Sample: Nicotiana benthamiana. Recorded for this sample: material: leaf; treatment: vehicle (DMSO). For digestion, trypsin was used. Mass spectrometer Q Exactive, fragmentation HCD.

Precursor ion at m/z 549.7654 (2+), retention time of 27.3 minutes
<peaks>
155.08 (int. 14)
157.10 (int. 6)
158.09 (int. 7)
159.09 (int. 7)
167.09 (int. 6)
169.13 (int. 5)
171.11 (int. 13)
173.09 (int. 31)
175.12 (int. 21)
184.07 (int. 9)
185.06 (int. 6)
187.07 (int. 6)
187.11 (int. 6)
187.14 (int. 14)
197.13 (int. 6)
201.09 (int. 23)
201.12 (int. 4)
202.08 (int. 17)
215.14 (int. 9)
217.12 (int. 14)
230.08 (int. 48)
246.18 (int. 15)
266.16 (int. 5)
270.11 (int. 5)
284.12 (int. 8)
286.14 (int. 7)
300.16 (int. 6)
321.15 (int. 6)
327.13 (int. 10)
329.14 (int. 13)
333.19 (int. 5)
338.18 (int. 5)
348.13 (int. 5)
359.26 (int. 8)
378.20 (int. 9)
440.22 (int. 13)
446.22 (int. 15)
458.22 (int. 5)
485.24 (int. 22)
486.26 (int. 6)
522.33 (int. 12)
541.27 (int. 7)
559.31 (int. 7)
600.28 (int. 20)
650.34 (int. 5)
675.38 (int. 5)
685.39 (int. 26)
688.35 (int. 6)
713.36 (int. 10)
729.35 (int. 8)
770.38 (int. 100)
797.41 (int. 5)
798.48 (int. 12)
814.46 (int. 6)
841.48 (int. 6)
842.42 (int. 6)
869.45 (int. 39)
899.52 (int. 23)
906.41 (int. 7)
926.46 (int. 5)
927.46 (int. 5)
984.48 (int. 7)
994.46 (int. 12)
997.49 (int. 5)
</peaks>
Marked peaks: int. VG at 157.10 | y1-NH3+ at 158.09 | y1+ at 175.12 | a2+ at 202.08 | b2+ at 230.08 | int. GLD at 286.14 | y2-NH3+ at 321.15 | b3+ at 329.14 | y2+ at 338.18 | y3+ at 485.24 | y4+ at 600.28 | y5+ at 713.36 | y6+ at 770.38 | y7+ at 869.45 | y8+ at 984.48
Candidates, best first:
1. NDVGLDFYR: 99%
Chemical formula: C49H71N13O16 | Precursor mass error: +1.9 ppm | Matched intensity: 42% | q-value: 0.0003
Further peaks fit a co-eluting peptide: VAEFFDAAVK [z=2] - b2+ at 171.11 | y2+ at 246.18 | b3+ at 300.16 | y6+ at 650.34 | y7+ at 797.41 | y8+ at 926.46 | y9+ at 997.49